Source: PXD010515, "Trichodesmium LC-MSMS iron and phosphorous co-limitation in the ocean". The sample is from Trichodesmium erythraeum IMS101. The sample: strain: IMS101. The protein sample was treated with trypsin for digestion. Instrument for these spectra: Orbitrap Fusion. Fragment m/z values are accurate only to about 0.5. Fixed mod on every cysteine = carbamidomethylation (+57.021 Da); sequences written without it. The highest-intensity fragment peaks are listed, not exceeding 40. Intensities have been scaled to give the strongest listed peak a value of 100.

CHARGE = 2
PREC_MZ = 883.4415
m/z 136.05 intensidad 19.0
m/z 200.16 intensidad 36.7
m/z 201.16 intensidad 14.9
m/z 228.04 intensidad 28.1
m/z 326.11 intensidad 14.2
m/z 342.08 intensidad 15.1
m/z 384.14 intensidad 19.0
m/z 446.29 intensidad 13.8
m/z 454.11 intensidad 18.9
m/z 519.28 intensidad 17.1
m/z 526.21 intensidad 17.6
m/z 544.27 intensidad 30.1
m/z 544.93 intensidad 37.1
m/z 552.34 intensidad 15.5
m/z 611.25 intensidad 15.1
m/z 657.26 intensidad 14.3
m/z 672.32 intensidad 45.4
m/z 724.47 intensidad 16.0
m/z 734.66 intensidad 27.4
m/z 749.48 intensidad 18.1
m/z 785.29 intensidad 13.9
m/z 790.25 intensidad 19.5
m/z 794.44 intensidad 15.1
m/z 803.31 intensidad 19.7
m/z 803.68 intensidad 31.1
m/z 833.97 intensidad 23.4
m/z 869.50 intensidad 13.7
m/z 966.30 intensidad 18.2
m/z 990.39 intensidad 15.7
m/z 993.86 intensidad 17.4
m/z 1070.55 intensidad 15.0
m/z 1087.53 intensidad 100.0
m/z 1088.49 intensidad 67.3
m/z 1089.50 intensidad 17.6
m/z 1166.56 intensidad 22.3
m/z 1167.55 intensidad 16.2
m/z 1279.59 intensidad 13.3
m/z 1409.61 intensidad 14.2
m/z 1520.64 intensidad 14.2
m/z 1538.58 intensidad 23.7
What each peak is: immonium Y (136.05); a2 (200.16); b2 (228.04); y9 2+ (544.27); y4 (552.34); y6 (794.44); y8 (990.39); y9-NH3 (1070.55); y9 (1087.53); y9 isotope (1088.49); y14-H2O (1520.64); y14 (1538.58)
Best hit: NISGGSYPPVIETFER
Confidence: 0.90
Mods: none
Molecular formula: C79H120N20O26
Precursor mass error: +0.1 ppm
Share of listed intensity explained: 41%
Backbone bonds with an ion: 5 of 15
Observed mass: 1764.868 Da
Order not fixed by the main ion series: N1-I2, S3-Y7, P9-V10, I11-E12, T13-R16